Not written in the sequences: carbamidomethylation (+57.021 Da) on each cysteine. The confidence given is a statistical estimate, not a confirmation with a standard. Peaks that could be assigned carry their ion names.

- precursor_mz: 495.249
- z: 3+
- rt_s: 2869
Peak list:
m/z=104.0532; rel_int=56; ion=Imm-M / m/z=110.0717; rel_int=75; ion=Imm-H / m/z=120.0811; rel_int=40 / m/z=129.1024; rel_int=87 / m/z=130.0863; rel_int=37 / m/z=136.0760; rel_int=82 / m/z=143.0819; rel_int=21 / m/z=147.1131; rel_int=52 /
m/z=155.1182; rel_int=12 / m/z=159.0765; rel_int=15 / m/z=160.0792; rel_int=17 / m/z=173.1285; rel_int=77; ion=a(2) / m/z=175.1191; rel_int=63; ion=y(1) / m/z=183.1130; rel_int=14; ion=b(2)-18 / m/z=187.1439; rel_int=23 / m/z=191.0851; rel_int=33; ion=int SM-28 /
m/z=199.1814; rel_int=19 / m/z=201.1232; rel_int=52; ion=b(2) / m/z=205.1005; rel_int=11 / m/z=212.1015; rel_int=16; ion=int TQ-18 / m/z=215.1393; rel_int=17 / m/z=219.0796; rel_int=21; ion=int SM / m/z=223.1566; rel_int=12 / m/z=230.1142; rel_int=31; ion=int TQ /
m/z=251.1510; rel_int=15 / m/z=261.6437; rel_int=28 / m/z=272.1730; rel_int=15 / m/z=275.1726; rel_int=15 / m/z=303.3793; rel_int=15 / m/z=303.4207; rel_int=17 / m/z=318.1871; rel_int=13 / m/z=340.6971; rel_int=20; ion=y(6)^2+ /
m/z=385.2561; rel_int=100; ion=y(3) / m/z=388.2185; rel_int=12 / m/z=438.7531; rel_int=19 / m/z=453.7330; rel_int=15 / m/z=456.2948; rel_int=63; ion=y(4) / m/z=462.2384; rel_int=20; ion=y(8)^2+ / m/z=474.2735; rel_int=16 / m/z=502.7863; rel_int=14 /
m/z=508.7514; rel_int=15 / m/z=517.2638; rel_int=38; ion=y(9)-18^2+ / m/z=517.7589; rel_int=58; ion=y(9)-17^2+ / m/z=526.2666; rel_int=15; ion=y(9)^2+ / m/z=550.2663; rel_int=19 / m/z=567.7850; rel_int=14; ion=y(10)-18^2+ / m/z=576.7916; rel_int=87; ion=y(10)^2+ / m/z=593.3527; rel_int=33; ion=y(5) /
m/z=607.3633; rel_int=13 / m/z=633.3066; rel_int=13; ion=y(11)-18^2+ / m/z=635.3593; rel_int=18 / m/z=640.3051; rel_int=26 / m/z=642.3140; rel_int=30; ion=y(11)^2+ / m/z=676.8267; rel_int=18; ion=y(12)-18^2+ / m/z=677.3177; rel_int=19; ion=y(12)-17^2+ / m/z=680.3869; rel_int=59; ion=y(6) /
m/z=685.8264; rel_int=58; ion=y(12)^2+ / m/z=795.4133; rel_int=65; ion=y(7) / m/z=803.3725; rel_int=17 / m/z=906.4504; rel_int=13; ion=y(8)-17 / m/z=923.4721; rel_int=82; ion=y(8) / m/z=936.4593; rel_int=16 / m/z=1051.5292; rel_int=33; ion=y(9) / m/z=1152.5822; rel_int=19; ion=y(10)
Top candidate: LSMTQQDSHAPLR
Match confidence: 99%
Modified residues: none; Elemental formula: C61H102N20O21S; Bonds covered: 11 of 12; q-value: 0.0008; Observed mass: 1482.725 Da; Specificity: one end was not made by the enzyme; Residues the ladder does not order: P11-L12

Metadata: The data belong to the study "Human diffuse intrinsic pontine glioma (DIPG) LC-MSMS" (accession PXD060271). The sample was obtained from Homo sapiens. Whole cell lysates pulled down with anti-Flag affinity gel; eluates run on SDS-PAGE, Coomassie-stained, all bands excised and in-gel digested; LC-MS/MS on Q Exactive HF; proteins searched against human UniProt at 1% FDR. Conditions of this sample: material: cells; extract: anti-Flag immunoprecipitation. Digestion of the proteins employed trypsin. Spectra were acquired by HCD fragmentation; the instrument was Q Exactive HF.